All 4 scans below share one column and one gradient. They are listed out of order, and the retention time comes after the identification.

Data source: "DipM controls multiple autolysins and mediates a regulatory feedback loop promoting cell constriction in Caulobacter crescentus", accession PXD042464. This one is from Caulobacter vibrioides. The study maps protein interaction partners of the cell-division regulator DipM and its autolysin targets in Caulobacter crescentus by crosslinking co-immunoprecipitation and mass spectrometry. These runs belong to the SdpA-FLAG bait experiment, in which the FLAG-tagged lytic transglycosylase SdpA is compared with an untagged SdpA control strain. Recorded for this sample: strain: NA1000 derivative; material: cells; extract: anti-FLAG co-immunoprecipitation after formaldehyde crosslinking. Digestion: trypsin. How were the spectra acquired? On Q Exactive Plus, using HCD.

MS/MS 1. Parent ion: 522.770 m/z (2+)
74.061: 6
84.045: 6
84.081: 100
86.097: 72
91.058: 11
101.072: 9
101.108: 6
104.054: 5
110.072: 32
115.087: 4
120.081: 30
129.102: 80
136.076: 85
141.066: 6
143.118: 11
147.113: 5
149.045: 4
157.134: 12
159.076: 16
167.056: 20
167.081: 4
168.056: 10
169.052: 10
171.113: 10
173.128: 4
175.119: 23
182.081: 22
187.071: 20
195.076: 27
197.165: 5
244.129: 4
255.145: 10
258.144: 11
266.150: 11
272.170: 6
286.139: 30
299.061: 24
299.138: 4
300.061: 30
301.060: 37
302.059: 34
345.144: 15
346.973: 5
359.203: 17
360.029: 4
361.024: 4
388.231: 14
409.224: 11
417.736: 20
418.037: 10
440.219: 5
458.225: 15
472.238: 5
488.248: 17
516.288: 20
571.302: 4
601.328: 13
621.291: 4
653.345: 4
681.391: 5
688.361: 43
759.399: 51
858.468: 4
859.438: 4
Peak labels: {"Imm-E-H2O": 84.045, "Imm-L/I": 86.097, "a(2)": 159.076, "y(1)": 175.119, "b(2)": 187.071, "y(2)-NH3": 255.145, "a(3)": 258.144, "y(2)": 272.170, "b(3)": 286.139, "y(3)": 359.203, "y(4)": 488.248, "y(5)": 601.328, "y(6)": 688.361, "y(7)": 759.399, "y(8)": 858.468}
Likeliest peptide: ADVASLESPR
Match confidence: very strong, 99%
Close rivals: none in contention
Retention time: 20.2 min

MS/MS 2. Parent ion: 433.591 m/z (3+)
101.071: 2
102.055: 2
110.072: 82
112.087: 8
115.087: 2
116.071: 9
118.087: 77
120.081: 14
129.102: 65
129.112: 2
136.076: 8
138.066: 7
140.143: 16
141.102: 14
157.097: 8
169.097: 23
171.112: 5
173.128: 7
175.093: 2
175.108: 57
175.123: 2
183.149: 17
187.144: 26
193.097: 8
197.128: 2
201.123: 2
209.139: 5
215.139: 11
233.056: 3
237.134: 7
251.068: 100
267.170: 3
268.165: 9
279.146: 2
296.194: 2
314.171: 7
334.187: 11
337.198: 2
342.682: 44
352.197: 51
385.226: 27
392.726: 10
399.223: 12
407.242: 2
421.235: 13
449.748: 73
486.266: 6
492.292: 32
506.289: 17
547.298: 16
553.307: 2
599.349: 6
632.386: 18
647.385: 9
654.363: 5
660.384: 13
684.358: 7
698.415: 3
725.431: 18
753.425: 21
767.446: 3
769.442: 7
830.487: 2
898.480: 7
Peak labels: {"Imm-H": 110.072, "y(1)": 118.087, "y(2)-H2O": 157.097, "int GL": 171.112, "y(2)": 175.108, "a(2)": 187.144, "b(2)-H2O": 197.128, "int VH-CO": 209.139, "b(2)": 215.139, "int VH": 237.134, "int PVV": 296.194, "b(3)-H2O": 334.187, "b(3)": 352.197, "b(7)^2": 392.726, "b(8)^2": 421.235, "b(9)^2": 449.748, "b(10)^2": 506.289, "int PVVHGG": 547.298, "b(6)": 647.385, "b(9)": 898.480}
Likeliest peptide: TLHPVVHGGLLGV
Match confidence: very strong, 99%
Close rivals: none in contention
Retention time: 39.8 min

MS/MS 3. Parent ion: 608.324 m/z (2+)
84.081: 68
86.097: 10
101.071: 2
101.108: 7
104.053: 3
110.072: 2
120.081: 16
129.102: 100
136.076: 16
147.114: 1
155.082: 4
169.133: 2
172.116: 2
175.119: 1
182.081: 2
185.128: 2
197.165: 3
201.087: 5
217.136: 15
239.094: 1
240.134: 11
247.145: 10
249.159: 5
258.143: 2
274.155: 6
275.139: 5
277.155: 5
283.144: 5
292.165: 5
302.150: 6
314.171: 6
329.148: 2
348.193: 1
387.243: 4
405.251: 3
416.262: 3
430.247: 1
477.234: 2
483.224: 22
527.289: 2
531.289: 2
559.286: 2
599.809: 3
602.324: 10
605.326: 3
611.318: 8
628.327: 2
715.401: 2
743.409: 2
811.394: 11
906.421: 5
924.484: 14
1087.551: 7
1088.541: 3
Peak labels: {"Imm-K-NH3": 84.081, "Imm-L/I": 86.097, "a(1)": 101.108, "Imm-F": 120.081, "Imm-Y": 136.076, "y(1)": 182.081, "b(2)-H2O": 274.155, "b(2)-NH3": 275.139, "b(2)": 292.165, "int PGF": 302.150, "int LAE": 314.171, "y(2)": 329.148, "int YLA": 348.193, "b(3)-H2O": 387.243, "b(3)": 405.251, "int KPGF": 430.247, "int YLAE": 477.234, "y(4)": 483.224, "prec-NH3^2": 599.809, "b(5)": 605.326, "y(5)": 611.318, "b(6)-H2O": 715.401, "y(7)": 811.394, "y(8)": 924.484, "y(9)": 1087.551}
Likeliest peptide: KYLAEKPGFY
Match confidence: very strong, 99%
Close rivals: none in contention
Retention time: 24.6 min

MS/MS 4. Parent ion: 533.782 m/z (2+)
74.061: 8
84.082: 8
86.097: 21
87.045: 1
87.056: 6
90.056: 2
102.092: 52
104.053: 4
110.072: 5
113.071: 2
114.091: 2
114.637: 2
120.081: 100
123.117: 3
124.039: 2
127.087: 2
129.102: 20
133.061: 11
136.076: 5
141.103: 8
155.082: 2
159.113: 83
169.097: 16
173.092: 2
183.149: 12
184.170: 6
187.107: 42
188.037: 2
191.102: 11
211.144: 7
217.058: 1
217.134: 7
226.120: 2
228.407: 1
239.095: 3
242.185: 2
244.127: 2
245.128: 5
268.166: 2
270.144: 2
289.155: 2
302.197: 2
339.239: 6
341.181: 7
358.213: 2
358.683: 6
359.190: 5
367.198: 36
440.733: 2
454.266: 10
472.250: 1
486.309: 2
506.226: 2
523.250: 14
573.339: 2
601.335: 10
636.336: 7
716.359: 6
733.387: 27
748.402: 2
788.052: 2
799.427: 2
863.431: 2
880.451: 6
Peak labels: {"Imm-K-NH3": 84.082, "Imm-L/I": 86.097, "Imm-N": 87.056, "Imm-F": 120.081, "y(1)": 133.061, "a(2)": 159.113, "b(2)-H2O": 169.097, "int PI-CO": 183.149, "b(2)": 187.107, "int PI": 211.144, "int FP-CO": 217.134, "int IK": 242.185, "int KD": 244.127, "int FP": 245.128, "int PIK": 339.239, "int FPI": 358.213, "y(6)-NH3^2": 358.683, "y(6)^2": 367.198, "y(7)^2": 440.733, "int PIKD": 454.266, "int FPIK": 486.309, "y(4)-NH3": 506.226, "y(4)": 523.250, "int PIKDF": 601.335, "y(5)": 636.336, "y(6)-NH3": 716.359, "y(6)": 733.387, "y(7)-NH3": 863.431, "y(7)": 880.451}
Likeliest peptide: SVFPIKDFN
Match confidence: very strong, 99%
Close rivals: none in contention
Retention time: 43.9 min